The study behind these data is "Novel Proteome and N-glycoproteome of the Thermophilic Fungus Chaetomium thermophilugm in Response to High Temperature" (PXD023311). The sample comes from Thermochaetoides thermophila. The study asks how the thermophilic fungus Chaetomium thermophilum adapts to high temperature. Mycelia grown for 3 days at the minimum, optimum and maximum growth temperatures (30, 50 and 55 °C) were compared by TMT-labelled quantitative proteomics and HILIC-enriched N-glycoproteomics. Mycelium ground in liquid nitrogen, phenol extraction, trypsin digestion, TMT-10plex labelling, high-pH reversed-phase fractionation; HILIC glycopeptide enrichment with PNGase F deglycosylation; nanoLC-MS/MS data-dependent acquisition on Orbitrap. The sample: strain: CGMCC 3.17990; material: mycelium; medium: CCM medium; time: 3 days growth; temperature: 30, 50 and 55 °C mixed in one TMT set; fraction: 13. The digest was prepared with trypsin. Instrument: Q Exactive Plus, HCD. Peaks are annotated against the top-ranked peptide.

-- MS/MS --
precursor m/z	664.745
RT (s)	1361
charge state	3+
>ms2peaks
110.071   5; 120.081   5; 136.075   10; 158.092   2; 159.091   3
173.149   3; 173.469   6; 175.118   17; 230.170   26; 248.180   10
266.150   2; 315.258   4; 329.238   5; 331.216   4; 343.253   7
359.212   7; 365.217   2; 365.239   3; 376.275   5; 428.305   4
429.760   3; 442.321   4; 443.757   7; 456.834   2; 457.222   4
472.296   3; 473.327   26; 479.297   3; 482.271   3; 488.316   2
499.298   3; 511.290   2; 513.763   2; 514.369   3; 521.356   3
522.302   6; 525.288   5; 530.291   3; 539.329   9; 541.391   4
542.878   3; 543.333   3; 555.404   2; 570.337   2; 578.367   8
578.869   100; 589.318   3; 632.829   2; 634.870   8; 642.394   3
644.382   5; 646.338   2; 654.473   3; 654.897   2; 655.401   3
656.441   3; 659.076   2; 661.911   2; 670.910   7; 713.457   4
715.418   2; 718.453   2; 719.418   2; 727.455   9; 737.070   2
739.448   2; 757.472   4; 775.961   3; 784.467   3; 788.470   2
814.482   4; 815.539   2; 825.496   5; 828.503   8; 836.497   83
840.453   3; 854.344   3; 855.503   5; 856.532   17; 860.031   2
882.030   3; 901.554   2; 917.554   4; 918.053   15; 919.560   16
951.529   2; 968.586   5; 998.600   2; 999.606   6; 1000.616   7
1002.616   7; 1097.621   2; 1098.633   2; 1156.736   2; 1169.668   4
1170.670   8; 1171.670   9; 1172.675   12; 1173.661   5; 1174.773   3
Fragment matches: 158.09 = y1-NH3+, 175.12 = y1+, 230.17 = cleaved tag, 266.15 = internal-PPA, 315.26 = a1+, 343.25 = b1+, 365.22 = internal-PPAV, 442.32 = b2+, 456.83 = b4++, 521.36 = b5++, 522.30 = y5-NH3+, 539.33 = y5+, 555.40 = b3+, 578.87 = b6++, 659.08 = prec-NH3+++, 661.91 = b8-H2O++, 670.91 = b8++, 715.42 = internal-LK(+229.16)ED, 718.45 = b9-H2O++, 719.42 = y11++, 727.46 = b9++, 739.45 = y7+, 775.96 = y12++, 825.50 = y13++, 836.50 = y8+, 860.03 = b12++, 951.53 = y9+, 1156.74 = b6+
Plausible peptides:
  (+229.16)-IVLK(+229.16)EDPSLPPAVR [very strong]
Chemical formula: C86[13C]8H160N20[15N]2O24; Calculated mass: 1991.2185 Da; Intensity explained: 46%; Bond coverage: 11 of 13; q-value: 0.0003; From protein: asparagine--tRNA ligase (CTHT_0069950, G0SHG6); Order taken from the database: P10-A12
Probably mixed in: (+229.16)-ELATIAPLGGR (2+), giving 472.30 = b2+, 499.30 = y5+, 543.33 = b3+, 570.34 = y6+, 644.38 = b4+, 784.47 = y8+, 828.50 = b6+, 855.50 = y9+, 968.59 = y10+